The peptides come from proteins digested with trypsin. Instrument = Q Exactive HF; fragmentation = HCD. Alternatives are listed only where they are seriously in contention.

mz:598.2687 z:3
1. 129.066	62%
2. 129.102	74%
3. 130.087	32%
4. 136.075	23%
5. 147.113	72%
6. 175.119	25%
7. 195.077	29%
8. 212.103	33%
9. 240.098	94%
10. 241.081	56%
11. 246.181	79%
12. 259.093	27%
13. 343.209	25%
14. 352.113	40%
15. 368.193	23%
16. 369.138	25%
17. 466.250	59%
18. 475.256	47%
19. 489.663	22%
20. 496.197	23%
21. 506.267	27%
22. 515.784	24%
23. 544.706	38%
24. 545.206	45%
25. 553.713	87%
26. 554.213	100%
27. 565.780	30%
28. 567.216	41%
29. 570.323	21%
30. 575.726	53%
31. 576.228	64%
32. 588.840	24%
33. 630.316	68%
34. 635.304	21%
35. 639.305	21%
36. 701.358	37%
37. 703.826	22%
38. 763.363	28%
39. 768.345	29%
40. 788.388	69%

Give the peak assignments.
147.113 (y1+ +K), 246.181 (y2+ +V), 506.267 (y4+ +ME), 635.304 (y5+ +E), 763.363 (y6+ +Q), 639.305 (y10++), 703.826 (y11++ +E), 768.345 (y12++ +E), 129.102 (y1-H2O+), 130.087 (y1-NH3+), 565.780 (y9-H2O++), 240.098 (b2-H2O+), 241.081 (b2-NH3+), 369.138 (b3-H2O+)

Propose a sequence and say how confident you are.
EQEEEEQKQEMEVK
Probability correct: 99%
Competing matches: none close

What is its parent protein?
Pinin (PNN, Q9H307), residues 352 to 365.

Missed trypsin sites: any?
1; cleavage was missed after K8.